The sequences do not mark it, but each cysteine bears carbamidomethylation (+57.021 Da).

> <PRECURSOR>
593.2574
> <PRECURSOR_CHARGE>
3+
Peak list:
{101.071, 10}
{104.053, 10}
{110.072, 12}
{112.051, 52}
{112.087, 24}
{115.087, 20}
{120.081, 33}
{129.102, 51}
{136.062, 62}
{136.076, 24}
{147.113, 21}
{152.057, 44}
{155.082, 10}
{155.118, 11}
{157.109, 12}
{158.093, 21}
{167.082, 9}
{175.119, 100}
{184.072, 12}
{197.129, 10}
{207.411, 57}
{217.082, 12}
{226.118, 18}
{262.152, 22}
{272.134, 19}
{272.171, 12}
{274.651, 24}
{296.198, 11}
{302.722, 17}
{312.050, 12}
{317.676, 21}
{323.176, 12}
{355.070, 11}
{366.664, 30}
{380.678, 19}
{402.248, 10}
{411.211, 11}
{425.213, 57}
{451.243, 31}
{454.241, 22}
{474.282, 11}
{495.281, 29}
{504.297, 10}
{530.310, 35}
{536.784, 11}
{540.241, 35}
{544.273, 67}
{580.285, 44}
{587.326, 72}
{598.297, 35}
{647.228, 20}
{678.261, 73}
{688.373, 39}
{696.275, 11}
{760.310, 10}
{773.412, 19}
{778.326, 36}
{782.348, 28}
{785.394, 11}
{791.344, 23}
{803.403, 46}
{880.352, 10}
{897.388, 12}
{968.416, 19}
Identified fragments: y1 +R = 175.119; y3 +IN = 402.248; y5 +GA = 530.310; y6 +G = 587.326; y7 +T = 688.373; y8 +D = 803.403; y1-H2O = 157.109; y1-NH3 = 158.093; y2-NH3 = 272.134; y8-H2O = 785.394; b4-H3PO4 = 411.211; b7-H3PO4 = 778.326; immonium R-NH3 = 112.087
Sequences that fit:
1. ARS(ph)NSS(ph)LVDTGGAINR	possible
2. ARS(ph)NS(ph)SLVDTGGAINR	possible
3. ARSNS(ph)S(ph)LVDTGGAINR	unlikely
Positional isomers that this scan does not fully resolve.
Protein: Chitin synthase activator (NCU09322, V5IRJ9)
Organism: Neurospora crassa
Measured neutral mass: 1776.750 Da

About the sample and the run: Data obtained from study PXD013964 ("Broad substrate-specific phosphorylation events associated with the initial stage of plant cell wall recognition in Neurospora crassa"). Sampled organism(s): Neurospora crassa. Sample conditions: strain: FGSC 2489; genotype: wild type; medium: Vogel's salts, pre-grown on 2% sucrose; treatment: D-xylose; dose: 2 mM; time: 2 minute; extract: IMAC phosphopeptide enrichment. For digestion, trypsin was used. Tandem mass spectra were obtained on Q Exactive.